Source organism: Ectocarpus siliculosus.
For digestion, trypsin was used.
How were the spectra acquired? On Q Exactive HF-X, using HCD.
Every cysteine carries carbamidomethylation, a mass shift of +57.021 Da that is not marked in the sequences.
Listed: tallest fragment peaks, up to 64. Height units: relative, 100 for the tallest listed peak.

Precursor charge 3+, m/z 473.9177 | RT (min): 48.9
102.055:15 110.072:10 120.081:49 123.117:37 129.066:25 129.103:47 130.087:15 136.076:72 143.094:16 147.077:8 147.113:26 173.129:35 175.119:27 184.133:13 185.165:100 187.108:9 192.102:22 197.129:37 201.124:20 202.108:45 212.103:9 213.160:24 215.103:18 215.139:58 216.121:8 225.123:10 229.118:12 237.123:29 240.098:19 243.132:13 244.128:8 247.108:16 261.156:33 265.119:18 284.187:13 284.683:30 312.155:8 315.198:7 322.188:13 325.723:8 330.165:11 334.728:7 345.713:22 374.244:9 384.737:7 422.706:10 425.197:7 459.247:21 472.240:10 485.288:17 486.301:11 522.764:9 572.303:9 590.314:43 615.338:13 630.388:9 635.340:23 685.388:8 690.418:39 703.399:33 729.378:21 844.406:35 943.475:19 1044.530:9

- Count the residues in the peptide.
  Peptide length = 12 residues.

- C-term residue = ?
  Arginine, i.e. R.

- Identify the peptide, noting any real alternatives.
  VIYTVDNGVHFR - 0.99

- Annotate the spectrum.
  175.119: y1
322.188: y2
459.247: y3
615.338: y5
729.378: y6
844.406: y7
422.706: y7++
943.475: y8
472.240: y8++
1044.530: y9
522.764: y9++
213.160: b2
185.165: a2
110.072: imm H
120.081: imm F
136.076: imm Y

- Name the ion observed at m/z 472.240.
  The identity of the m/z 472.240 peak is y8++: the last 8 residues (VDNGVHFR), charge 2+.

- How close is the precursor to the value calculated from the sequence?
  Calculation gives m/z 473.9175, hence an error of +0.4 ppm.

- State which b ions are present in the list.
  b2.

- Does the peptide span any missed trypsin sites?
  No missed cleavages.